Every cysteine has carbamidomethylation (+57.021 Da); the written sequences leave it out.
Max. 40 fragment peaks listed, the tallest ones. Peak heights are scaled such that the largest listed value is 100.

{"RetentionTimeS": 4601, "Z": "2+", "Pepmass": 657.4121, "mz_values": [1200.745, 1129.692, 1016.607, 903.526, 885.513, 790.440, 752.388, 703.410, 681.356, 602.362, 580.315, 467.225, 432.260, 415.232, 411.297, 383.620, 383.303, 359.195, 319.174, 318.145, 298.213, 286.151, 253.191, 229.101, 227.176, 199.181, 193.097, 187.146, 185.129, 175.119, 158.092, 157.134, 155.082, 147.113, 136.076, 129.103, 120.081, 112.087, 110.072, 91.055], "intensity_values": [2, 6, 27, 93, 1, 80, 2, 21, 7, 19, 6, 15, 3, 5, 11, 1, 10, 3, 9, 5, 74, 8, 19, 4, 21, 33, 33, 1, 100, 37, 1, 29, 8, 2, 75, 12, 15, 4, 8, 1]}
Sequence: IALILSTGLIGSR
P(correct): 99%
Also possible: nothing close
Modifications: none; Theoretical neutral mass: 1312.8078 Da; Share of listed intensity explained: 73%; Backbone bonds with an ion: 10 of 12; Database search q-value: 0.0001
What each peak is: 175.12 [y1], 319.17 [y3], 432.26 [y4], 602.36 [y6], 703.41 [y7], 790.44 [y8], 903.53 [y9], 1016.61 [y10], 1129.69 [y11], 1200.75 [y12], 185.13 [b2], 298.21 [b3], 411.30 [b4], 158.09 [y1-17], 415.23 [y4-17], 885.51 [y9-18], 157.13 [a2], 383.30 [a4], 199.18 [int(LI-28)], 227.18 [int(LI)], 359.20 [int(LSTG)], 112.09 [imm R-17]

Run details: The sample comes from Arabidopsis thaliana. Sample details: strain: Col-0; material: roots; treatment: naphthyl acetic acid; dose: 5 µM; time: 3 days after treatment (17 days growth); medium: 0.3x Murashige and Skoog, 1% sucrose, liquid; extract: anti-GFP co-immunoprecipitation of crosslinked microsomes. Protease used: trypsin. The mass spectrometer was Q Exactive.